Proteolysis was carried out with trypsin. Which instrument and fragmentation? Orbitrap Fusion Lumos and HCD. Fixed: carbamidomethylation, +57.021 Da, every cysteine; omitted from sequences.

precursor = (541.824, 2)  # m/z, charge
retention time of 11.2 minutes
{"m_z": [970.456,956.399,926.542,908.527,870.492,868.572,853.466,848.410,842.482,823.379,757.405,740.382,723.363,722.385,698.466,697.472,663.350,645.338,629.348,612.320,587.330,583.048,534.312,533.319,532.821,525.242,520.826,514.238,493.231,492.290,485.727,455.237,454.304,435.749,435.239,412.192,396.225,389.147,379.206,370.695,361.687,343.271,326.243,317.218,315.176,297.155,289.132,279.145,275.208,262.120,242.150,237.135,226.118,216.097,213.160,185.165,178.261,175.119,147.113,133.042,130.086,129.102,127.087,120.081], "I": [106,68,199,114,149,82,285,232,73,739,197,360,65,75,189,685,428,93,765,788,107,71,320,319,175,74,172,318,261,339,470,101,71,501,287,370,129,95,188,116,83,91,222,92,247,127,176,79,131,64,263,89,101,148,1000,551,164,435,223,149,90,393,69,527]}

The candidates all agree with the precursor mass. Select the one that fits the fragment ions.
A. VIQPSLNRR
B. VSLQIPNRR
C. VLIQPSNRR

Option C: VLIQPSNRR. Matched fragment ions of the b and y series: 6 for A, 3 for B and 12 for C.

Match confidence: 0.99
Labelled peaks: 175.119 y(1), 185.165 a(2), 213.160 b(2), 226.118 int QP, 242.150 int IQ, 315.176 y(5)++, 326.243 b(3), 370.695 y(6)-NH3++, 379.206 y(6)++, 435.749 y(7)++, 454.304 b(4), 455.237 int PSNR, 492.290 y(8)++, 532.821 prec-H2O++, 533.319 prec-NH3++, 612.320 y(5)-NH3, 629.348 y(5), 740.382 y(6)-NH3, 757.405 y(6), 853.466 y(7)-NH3, 870.492 y(7), 908.527 b(8)